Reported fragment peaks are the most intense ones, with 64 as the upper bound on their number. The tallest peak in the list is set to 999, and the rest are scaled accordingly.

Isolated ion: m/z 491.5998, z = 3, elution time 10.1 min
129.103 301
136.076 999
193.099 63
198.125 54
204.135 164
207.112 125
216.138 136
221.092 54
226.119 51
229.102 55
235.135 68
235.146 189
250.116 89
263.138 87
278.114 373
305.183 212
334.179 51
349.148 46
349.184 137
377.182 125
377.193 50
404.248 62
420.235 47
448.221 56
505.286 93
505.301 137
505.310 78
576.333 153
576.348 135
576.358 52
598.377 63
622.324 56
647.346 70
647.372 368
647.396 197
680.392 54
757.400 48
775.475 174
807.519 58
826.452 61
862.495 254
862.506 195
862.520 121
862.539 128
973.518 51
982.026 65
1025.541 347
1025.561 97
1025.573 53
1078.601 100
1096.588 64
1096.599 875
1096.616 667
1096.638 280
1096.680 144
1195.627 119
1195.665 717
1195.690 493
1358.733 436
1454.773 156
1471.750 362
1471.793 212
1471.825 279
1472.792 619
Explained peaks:
y2 +GK: 204.135
y3 +T: 305.183
y4 +V: 404.248
y5 +T: 505.301
y6 +A: 576.333
y7 +A: 647.372
y8 +K: 775.475
y9 +S: 862.495
y10 +Y: 1025.561
y11 +A: 1096.599
y12 +V: 1195.665
y13 +Y: 1358.733
b3 +GGY: 278.114
b4 +V: 377.182
b5 +A: 448.221
y1-H2O: 129.103
y11-H2O: 1078.601
a3: 250.116
GY-CO internal: 193.099
GY internal: 221.092
YV-CO internal: 235.146
YV internal: 263.138
YVA internal: 334.179
Imm-Y: 136.076
Best match: GGYVAYSKAATVTGK
Certainty: 99%
Close rivals: none close
Mods: none | Chemical formula: C66H105N17O21 | Calculated mass: 1471.7671 Da | Intensity explained: 50% | Backbone bonds with an ion: 12 of 14 | Source protein: Transferrin receptor protein 1 (TFRC, P02786) | Organism: Homo sapiens | Stretches of unproven order: G14-K15

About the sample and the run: Sample species: Homo sapiens. Experimental condition: run type: fraction series; strain: IHW09090; material: HLA-homozygous B lymphoblastoid cells; medium: RPMI with 15% fetal bovine serum and sodium pyruvate; extract: HLA-DQ-bound peptides (SPVL3 antibody affinity eluate); fraction: RP-HPLC fraction 18. No protease digestion was performed before the peptides were measured. Instrument = TripleTOF 5600.